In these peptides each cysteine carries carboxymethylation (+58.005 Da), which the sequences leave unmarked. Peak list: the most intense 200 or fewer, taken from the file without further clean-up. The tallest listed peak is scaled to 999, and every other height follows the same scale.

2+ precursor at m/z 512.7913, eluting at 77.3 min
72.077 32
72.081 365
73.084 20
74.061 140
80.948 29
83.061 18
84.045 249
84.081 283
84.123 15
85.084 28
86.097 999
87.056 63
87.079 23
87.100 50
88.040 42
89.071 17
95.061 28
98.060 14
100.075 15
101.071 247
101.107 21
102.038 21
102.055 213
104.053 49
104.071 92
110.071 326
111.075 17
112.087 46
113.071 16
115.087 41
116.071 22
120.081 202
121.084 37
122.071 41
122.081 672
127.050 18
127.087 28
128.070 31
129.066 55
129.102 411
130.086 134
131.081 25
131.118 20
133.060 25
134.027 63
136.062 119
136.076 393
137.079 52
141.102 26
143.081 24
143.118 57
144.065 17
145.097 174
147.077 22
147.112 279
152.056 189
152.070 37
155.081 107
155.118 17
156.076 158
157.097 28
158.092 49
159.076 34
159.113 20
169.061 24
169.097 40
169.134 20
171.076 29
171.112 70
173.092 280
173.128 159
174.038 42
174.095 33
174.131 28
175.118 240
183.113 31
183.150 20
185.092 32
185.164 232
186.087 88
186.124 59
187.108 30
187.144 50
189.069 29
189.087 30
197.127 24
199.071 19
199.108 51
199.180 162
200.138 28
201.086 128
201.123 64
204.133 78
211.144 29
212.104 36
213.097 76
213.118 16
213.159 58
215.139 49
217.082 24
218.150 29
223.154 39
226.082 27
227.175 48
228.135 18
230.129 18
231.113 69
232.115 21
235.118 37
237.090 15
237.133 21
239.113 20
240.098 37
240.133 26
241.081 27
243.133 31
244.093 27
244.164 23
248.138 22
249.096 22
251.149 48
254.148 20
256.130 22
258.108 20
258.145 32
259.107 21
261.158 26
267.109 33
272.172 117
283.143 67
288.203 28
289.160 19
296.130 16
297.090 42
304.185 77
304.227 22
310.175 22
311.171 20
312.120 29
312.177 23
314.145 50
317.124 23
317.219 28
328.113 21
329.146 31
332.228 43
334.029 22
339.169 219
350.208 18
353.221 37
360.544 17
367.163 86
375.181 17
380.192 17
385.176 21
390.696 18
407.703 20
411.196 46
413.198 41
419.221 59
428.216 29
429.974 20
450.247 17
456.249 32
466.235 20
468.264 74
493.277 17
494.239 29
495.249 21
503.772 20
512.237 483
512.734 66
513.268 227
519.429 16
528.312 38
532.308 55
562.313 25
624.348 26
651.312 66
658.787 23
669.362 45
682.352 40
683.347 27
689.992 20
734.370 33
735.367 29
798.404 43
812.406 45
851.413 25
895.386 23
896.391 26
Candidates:
  LLEHLSGAGK	very strong
Calculated mass: 1023.5713 Da; Precursor mass error: -3.2 ppm; Share of listed intensity explained: 29%; Bond coverage: 7 of 9; From protein: ATP-dependent 6-phosphofructokinase (PFKP, F6UP74); Position in protein: 16-25; Protein's organism: Callithrix jacchus; Measured neutral mass: 1023.568 Da; Stretches of unproven order: S6-A8
Annotated peaks:
m/z 84.045: Imm-E-H2O
m/z 84.081: Imm-K-NH3
m/z 85.084: Imm-K-NH3 isotope
m/z 86.097: Imm-L/I
m/z 87.100: Imm-L/I isotope
m/z 101.107: Imm-K
m/z 102.055: Imm-E
m/z 110.071: Imm-H
m/z 111.075: Imm-H isotope
m/z 129.102: y1-H2O
m/z 130.086: y1-NH3
m/z 147.112: y1
m/z 186.087: internal-GAG
m/z 186.124: y2-H2O
m/z 187.108: y2-NH3
m/z 199.180: a2
m/z 204.133: y2
m/z 227.175: b2
m/z 258.145: y3-NH3
m/z 380.192: internal-LEH
m/z 390.696: y8-H2O++
m/z 419.221: y5
m/z 456.249: y9++
m/z 493.277: b4
m/z 532.308: y6
m/z 669.362: y7
m/z 798.404: y8

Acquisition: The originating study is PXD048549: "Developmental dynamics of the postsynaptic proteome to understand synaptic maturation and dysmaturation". The study covers Callithrix jacchus and Mus musculus. Recorded for this sample: health: normal; time: adult; extract: postsynaptic density fraction. The protease used was trypsin. Measured on Q Exactive HF-X (HCD).